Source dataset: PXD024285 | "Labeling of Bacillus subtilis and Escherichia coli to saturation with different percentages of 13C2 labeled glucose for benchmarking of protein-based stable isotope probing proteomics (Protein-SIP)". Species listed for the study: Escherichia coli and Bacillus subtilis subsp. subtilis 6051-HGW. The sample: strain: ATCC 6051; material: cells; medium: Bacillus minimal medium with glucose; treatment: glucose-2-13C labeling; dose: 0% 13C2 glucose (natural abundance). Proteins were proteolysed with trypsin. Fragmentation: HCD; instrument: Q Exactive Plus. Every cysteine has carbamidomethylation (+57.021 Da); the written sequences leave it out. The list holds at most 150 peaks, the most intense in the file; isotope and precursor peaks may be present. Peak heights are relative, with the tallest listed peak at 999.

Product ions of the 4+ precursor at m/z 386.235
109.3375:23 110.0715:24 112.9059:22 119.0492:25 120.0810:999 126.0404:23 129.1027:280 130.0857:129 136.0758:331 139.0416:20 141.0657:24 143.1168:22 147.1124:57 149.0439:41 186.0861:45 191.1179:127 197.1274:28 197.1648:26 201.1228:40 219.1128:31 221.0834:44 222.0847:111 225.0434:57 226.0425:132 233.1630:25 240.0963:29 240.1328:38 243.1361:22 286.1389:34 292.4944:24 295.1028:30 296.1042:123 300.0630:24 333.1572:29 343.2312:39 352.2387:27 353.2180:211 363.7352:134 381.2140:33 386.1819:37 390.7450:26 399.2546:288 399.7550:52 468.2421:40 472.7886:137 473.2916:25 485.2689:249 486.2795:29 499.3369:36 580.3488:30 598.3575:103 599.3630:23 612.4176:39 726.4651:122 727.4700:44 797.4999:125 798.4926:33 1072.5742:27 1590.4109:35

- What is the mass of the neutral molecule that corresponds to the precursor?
  1540.911 Da, from (m/z − 1.00728) × 4.

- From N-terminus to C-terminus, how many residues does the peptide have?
  13 residues.

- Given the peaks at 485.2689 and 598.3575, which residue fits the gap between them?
  The gap is 113.0886, which matches leucine or isoleucine (L/I), residue mass 113.0841.

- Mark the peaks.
  147.1124  y1 +K
343.2312  y3 +PV
499.3369  y4 +R
612.4176  y5 +L
726.4651  y6 +N
363.7352  y6++
797.4999  y7 +A
399.2546  y7++
472.7886  y8++ +F
353.2180  y9+++ +L
485.2689  b4
243.1361  b4++
598.3575  b5 +L
129.1027  y1-H2O
130.0857  y1-NH3
390.7450  y7-NH3++
240.1328  b2-NH3
120.0810  b2-H2O++
352.2387  b3-H2O
468.2421  b4-NH3
580.3488  b5-H2O
186.0861  internal-AN
191.1179  internal-FA-CO
197.1274  internal-PV
219.1128  internal-FA
333.1572  internal-FAN
399.7550  y7++ M+1
473.2916  y8++ M+1
599.3630  b5 M+1
727.4700  y6 M+1

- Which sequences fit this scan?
  KQLDLFANLRPVK (99%)

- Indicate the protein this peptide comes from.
  3-isopropylmalate dehydrogenase (leuB, P05645, Bacillus subtilis), residues 97 to 109.

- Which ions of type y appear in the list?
  y1, y3, y4, y5, y6, y7, y8 and y9.